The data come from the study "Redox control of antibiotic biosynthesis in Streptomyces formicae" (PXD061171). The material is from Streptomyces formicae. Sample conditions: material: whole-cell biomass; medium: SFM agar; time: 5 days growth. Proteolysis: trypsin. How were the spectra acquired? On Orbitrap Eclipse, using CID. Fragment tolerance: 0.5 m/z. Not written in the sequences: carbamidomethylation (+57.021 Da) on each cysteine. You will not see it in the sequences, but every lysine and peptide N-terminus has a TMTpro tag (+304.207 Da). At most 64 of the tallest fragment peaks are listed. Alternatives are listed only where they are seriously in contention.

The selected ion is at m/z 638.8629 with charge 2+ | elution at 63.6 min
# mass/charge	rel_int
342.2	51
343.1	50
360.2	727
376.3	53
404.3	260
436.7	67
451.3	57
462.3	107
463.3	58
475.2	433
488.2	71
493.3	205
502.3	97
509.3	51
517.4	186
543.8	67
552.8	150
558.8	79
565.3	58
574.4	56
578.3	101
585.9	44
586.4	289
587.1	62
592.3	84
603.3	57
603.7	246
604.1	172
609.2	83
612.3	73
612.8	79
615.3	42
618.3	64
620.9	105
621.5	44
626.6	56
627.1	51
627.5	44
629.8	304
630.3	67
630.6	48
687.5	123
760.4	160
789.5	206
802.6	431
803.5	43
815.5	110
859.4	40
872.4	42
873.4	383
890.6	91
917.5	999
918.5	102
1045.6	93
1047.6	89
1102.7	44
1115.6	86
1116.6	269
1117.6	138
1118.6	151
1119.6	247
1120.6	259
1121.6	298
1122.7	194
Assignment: VLGLDDQGR
Probability: 99%
Competing matches: none found
Modified residues: only the fixed ones
Chemical formula: C48[13C]7H94N14[15N]2O18
Monoisotopic mass: 1275.7108 Da
Explained intensity: 46%
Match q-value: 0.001
Order taken from the database: none
Interpreted peaks: y3-H2O+ 342.2, y3+ 360.2, a1+ 376.3, b1+ 404.3, y4+ 475.2, b2+ 517.4, b3+ 574.4, precursor-H2O++ 629.8, b4+ 687.5, y7+ 760.4, b5+ 802.6, b5+ M+1 803.5, y8+ 873.4, b6+ 917.5, b6+ M+1 918.5, b7+ 1045.6, b8+ 1102.7